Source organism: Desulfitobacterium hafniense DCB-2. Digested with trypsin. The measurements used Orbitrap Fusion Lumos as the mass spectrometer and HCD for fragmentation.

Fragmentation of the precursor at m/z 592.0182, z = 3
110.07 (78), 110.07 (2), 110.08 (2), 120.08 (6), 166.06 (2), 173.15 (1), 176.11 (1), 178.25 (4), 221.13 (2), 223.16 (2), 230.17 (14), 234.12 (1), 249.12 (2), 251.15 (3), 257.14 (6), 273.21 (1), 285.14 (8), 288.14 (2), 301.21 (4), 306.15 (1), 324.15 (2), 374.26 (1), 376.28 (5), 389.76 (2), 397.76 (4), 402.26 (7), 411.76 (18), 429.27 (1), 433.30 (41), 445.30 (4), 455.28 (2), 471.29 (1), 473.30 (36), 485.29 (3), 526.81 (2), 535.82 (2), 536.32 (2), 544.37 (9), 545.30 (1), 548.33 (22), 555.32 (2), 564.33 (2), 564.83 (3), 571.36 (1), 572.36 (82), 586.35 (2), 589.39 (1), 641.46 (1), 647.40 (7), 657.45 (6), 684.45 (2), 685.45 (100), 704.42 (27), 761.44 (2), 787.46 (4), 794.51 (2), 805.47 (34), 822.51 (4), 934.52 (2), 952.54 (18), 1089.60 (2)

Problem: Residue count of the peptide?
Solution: 13 residues long.

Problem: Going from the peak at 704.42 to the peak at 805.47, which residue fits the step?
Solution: The gap equals 101.05 and corresponds to threonine (T), which has a residue mass of 101.05.

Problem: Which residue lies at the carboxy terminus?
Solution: K, lysine.

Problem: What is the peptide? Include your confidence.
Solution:
* [TMT6plex]-ATAVLHFTGVDGK[TMT6plex] 99%

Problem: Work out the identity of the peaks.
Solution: 110.07: imm. H, 120.08: imm. F, 221.13: internal-FT-CO, 223.16: internal-LH-CO, 230.17: intact tag, 249.12: internal-FT, 251.15: internal-LH, 257.14: internal-HF-CO, 273.21: a1, 285.14: internal-HF, 288.14: internal-FTG-H2O, 301.21: b1, 306.15: internal-FTG, 374.26: a2, 376.28: y1, 402.26: b2, 411.76: b6++, 433.30: y2, 445.30: a3, 455.28: b3-H2O, 473.30: b3, 485.29: b7++, 526.81: b8-H2O++, 535.82: b8++, 536.32: b8++ iso1, 544.37: a4, 545.30: y8++, 548.33: y3, 555.32: b9-H2O++, 564.33: b9++, 564.83: b9++ iso1, 572.36: b4, 647.40: y4, 657.45: a5, 685.45: b5, 704.42: y5, 787.46: y6-H2O, 794.51: a6, 805.47: y6, 822.51: b6, 934.52: y7-H2O, 952.54: y7, 1089.60: y8

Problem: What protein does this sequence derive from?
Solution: Baseplate J family protein (Dhaf_4812, B8FZ55), residues 81 to 93.

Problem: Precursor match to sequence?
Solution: From the calculated m/z, 592.0136, an error of +7.7 ppm follows.